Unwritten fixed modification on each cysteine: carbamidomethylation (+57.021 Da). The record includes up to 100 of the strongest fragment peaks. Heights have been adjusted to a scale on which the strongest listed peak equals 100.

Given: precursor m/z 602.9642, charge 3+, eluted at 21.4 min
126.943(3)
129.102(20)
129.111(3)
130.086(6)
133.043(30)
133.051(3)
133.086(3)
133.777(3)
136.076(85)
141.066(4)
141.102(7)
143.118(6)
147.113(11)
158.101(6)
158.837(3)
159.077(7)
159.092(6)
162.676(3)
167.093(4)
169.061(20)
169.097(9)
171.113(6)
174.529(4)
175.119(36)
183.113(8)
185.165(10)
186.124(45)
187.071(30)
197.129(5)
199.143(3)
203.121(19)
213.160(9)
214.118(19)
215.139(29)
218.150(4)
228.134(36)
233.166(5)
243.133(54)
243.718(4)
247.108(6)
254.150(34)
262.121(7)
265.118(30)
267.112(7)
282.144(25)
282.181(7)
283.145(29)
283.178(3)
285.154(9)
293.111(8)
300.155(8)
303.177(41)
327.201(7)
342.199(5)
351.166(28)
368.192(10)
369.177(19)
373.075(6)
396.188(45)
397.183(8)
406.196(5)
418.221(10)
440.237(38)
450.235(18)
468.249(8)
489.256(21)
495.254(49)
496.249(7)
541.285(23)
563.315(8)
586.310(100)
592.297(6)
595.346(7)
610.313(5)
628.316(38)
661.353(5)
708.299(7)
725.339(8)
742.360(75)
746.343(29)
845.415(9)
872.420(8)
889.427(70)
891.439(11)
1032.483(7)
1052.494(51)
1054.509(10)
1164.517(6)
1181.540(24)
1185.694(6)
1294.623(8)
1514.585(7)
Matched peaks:
mz,ion
175.119,y1 +R
303.177,y3 +GA
440.237,y4 +H
541.285,y5 +T
628.316,y6 +S
742.360,y7 +N
889.427,y8 +F
1052.494,y9 +Y
1181.540,y10 +E
1294.623,y11 +L
187.071,b2 +EG
300.155,b3 +L
725.339,y7-NH3
1164.517,y10-NH3
169.061,b2-H2O
282.144,b3-H2O
396.188,b4-H2O
495.254,b5-H2O
159.077,a2
143.118,internal GL-CO
171.113,internal GL
185.165,internal VL-CO
186.124,internal NV-CO
213.160,internal VL
214.118,internal NV
215.139,internal LE-CO
228.134,internal LN
243.133,internal LE
262.121,internal FN
265.118,internal EY-CO
285.154,internal GLN
293.111,internal EY
327.201,internal LNV
406.196,internal LEY
136.076,imm. Y
Best hit: EGLNVLEYFNSTHGAR
ID confidence: 0.99
Mods: none
Molecular formula: C79H119N23O26
Calculated monoisotopic mass: 1805.8697 Da
Precursor error: +0.6 ppm
Intensity explained: 61%
Backbone bonds with an ion: 12 of 15
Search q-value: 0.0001
Taxon: Helicobacter pylori
Observed mass: 1805.871 Da
Stretches of unproven order: E1-G2, N4-V5, G14-A15

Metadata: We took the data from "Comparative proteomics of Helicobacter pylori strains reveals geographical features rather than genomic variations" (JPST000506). Sample details: organism: Helicobacter pylori. Digestion protease: trypsin.